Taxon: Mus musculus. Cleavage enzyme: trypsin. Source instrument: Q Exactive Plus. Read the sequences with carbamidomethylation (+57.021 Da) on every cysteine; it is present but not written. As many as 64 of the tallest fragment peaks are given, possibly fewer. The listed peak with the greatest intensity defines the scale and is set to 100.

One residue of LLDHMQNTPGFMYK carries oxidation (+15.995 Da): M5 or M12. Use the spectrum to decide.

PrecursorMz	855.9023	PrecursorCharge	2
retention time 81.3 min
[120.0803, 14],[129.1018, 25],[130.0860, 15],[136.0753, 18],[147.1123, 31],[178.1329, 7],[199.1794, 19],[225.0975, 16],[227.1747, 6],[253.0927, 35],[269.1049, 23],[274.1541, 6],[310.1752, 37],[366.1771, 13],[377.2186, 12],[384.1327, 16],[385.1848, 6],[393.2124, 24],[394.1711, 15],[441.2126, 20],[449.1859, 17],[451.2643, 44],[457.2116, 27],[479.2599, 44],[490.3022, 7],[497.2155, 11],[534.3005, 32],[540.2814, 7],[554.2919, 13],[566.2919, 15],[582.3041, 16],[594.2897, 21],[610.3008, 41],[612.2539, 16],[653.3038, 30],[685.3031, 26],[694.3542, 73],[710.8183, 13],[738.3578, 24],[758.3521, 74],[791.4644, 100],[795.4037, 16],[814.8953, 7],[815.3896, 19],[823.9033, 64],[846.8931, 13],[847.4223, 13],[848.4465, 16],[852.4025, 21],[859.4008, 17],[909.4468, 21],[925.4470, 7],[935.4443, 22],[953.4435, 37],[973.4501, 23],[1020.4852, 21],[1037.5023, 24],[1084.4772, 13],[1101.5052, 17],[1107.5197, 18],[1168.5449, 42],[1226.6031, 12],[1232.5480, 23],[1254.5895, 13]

Supporting ion data: b5 at 610.3008, y6 at 758.3521 and b8 at 953.4435. Fit: M12, not M5. Localized to M12: LLDHMQNTPGFM[+15.9949]YK.

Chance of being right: 99%
Annotation: 758.3521 (y6); 694.3542 (y6-CH4SO); 823.9033 (precursor-CH4SO²⁺); 451.2643 (a4); 479.2599 (b4); 1168.5449 (y10-CH4SO); 610.3008 (b5); 953.4435 (b8); 310.1752 (y2); 147.1123 (y1); 653.3038 (y11-CH4SO²⁺); 457.2116 (y3); 685.3031 (y11²⁺); 129.1018 (y1-H2O); 738.3578 (b6); 1037.5023 (y9-CH4SO); 393.2124 (y3-CH4SO); 1232.5480 (y10); 973.4501 (y8); 935.4443 (b8-H2O); 852.4025 (b7); 909.4468 (y8-CH4SO); 199.1794 (a2); 136.0753 (immonium Y); 1107.5197 (b10); 859.4008 (y7); 449.1859 (int PGFM[+15.9949]); 1101.5052 (y9); 582.3041 (a5); 384.1327 (int DHM); 795.4037 (y7-CH4SO); 130.0860 (y1-NH3); 120.0803 (immonium F); 1084.4772 (y9-NH3); 366.1771 (int LDH); 846.8931 (precursor-H2O²⁺); 1254.5895 (b11); 1226.6031 (a11); 497.2155 (int LDHM); 925.4470 (a8); 540.2814 (y4-CH4SO); 227.1747 (b2)